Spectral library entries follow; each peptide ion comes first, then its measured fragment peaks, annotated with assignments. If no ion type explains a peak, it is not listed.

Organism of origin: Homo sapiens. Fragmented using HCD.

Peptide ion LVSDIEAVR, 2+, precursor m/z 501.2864
158.093 10 y1-NH3
175.119 110 y1
185.165 999 a2
213.160 205 b2
243.134 11 internal IE
257.163 11 y2-NH3
274.188 13 y2
316.151 16 internal SDI
328.199 26 y3-NH3
345.226 136 y3
456.260 15 y4-H2O
474.269 172 y4
587.353 443 y5
702.383 92 y6
771.400 12 y7-H2O
789.412 981 y7
870.467 13 y8-H2O
888.480 89 y8
How sure: almost certain

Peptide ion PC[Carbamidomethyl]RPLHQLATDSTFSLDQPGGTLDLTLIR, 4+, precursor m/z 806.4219
101.072 99 Q immonium
110.072 22 H immonium
120.081 205 F immonium
155.082 49 internal PG
173.129 70 internal SL-CO
175.119 101 y1
201.124 92 internal SL
212.103 38 internal PGG
229.119 49 internal LD
244.093 85 internal DQ
288.203 57 y2
313.151 41 internal PGGT
316.151 99 internal SLD
357.177 44 internal LDQ
401.288 67 y3
414.192 34 b3
444.209 28 internal SLDQ
445.227 42 b7^2
463.219 35 internal FSLD
501.769 47 b8^2
502.335 106 y4
537.289 36 b9^2
541.263 61 internal PGGTLD
569.336 136 y11-H2O^2
571.280 67 b15^3
578.341 958 y11^2
587.813 32 b10^2
615.420 161 y5
624.329 23 b5
633.365 97 y12-H2O^2
645.326 93 b11^2
647.317 33 b17^3
679.837 46 b12-H2O^2
688.842 73 b12^2
730.361 241 b13-H2O^2
730.447 263 y6
739.366 232 b13^2
761.389 48 b6
803.895 131 b14-H2O^2
812.901 281 b14^2
843.532 192 y7
847.412 430 b15-H2O^2
856.417 352 b15^2
889.448 33 b7
903.954 122 b16-H2O^2
912.959 130 b16^2
944.580 83 y8
961.467 32 b17-H2O^2
970.473 323 b17^2
1001.601 139 y9
1002.533 36 b8
1025.496 53 b18-H2O^2
1034.502 523 b18^2
1058.623 276 y10
1073.572 29 b9
1137.666 96 y11-H2O
1155.676 999 y11
1266.709 63 y12-NH3
1283.734 30 y12
1289.648 31 b11
1398.764 37 y13
How sure: almost certain

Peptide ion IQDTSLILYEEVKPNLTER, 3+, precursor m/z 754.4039
136.075 170 Y immonium
175.119 95 y1
199.180 47 internal LI-CO
201.123 56 internal SL
215.139 22 internal LT
217.081 23 internal DT
225.123 222 b2-NH3
227.175 42 internal LI
242.149 526 b2
244.092 135 internal QD
286.103 96 internal DTS-H2O
304.113 47 internal DTS
314.206 22 internal SLI
345.138 37 internal QDT
357.177 127 b3
405.209 56 y3
415.254 43 internal TSLI
417.197 143 internal DTSL
422.156 42 internal YEE
429.246 24 y7^2
528.232 65 b5-NH3
535.243 46 internal LYEE
598.816 40 y10-H2O^2
607.821 64 y10^2
640.332 55 b6-H2O
641.310 100 b6-NH3
658.344 47 b6
689.354 221 y11^2
729.387 835 y6
745.895 379 y12^2
802.436 309 y13^2
806.432 44 b14-H2O^2
857.481 315 y7
858.977 153 y14^2
859.480 180 y14^2+i
902.496 245 y15^2
953.019 245 y16^2
956.552 174 y8
1001.529 107 y17-H2O^2
1002.018 94 y17-NH3^2
1010.533 999 y17^2
1065.554 66 y18-H2O^2
1066.050 210 y18-NH3^2
1074.566 155 y18^2
1085.595 186 y9
1214.633 278 y10
1377.702 343 y11
1490.783 235 y12
How sure: almost certain